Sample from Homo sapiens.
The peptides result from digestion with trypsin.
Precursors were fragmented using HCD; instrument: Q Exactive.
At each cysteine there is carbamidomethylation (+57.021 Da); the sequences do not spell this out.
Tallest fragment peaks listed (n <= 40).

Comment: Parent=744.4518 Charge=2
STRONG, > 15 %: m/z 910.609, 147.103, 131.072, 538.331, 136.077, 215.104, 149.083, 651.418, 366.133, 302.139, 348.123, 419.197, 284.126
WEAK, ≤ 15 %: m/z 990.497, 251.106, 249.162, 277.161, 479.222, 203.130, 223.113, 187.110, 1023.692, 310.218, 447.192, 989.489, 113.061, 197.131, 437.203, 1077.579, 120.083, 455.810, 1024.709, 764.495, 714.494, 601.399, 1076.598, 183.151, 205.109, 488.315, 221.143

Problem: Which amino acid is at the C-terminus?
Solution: Lysine, K.

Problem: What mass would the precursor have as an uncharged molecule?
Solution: The value is 1486.889 Da, the product of (m/z − 1.00728) and 2.

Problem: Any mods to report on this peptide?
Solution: No modifications to list.

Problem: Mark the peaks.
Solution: 488.315 y4, 601.399 y5 +L, 714.494 y6 +I, 910.609 y8 +PV, 455.810 y8 2+, 1023.692 y9 +L, 215.104 b2 +VD, 302.139 b3 +S, 284.126 b3-H2O, 447.192 b4-H2O, 187.110 a2, 310.218 int. LPV, 348.123 int. DSY-H2O, 366.133 int. DSY, 479.222 int. DSYL, 538.331 int. PVILD, 651.418 int. PVILDI, 136.077 immonium Y

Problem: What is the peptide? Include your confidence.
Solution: VDSYLPVILDIIK
Match confidence: 99%

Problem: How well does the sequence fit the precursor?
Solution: Error in ppm: +16.4 (calculated m/z 744.4396).

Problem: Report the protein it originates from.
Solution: Prosaposin (PSAP, P07602), residues 110 to 122.

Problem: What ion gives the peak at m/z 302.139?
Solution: That peak, m/z 302.139, is b3: the first 3 residues (VDS), charge 1+.